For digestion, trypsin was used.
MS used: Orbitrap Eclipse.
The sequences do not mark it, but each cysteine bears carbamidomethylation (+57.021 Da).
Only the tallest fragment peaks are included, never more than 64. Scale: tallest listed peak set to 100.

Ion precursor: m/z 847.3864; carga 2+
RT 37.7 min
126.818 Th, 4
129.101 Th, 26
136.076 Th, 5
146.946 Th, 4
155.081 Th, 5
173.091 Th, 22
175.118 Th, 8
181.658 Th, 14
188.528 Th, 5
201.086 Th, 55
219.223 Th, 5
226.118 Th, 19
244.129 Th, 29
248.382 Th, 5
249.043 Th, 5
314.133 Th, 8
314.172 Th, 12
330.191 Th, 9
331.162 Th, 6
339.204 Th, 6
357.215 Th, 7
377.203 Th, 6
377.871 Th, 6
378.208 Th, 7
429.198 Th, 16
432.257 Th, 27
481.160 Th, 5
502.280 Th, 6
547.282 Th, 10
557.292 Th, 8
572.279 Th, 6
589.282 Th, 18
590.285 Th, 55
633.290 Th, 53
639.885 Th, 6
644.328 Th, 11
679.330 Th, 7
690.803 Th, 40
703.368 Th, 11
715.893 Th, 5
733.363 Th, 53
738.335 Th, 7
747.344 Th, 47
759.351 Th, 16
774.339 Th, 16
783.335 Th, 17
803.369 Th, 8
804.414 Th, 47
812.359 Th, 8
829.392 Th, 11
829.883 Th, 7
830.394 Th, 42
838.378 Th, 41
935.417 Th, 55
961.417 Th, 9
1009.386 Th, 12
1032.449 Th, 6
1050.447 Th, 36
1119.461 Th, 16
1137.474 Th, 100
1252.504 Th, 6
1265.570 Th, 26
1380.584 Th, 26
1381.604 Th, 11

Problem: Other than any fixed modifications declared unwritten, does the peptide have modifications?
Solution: No modification to report.

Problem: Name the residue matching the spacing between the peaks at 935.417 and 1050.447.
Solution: Peak-to-peak difference 115.030; matches aspartate (D), residue mass 115.027.

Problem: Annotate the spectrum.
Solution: y3+ +REK 432.257; y4+ +D 547.282; y5+ +W 733.363; y7+ +SD 935.417; y8+ +D 1050.447; y9+ +S 1137.474; y10+ +K 1265.570; y10++ 633.290; y11+ +D 1380.584; y11++ 690.803; y12++ +I 747.344; b2+ +AE 201.086; b3+ +I 314.172; b4+ +D 429.198; b5+ +K 557.292; b6+ +S 644.328; b7+ +D 759.351; b9+ +SD 961.417; b13++ 774.339; y1-H2O+ 129.101; y8-H2O+ 1032.449; y9-H2O+ 1119.461; y12-H2O++ 738.335; a2+ 173.091; parent-H2O++ 838.378; internal DK 244.129; internal DKS 331.162; internal IDK 357.215

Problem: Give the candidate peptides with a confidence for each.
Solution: AEIDKSDSDWDREK
How sure: 99%

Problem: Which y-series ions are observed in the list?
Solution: y3, y4, y5, y7, y8, y9, y10, y11 and y12.

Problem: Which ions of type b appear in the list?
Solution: b2, b3, b4, b5, b6, b7, b9 and b13.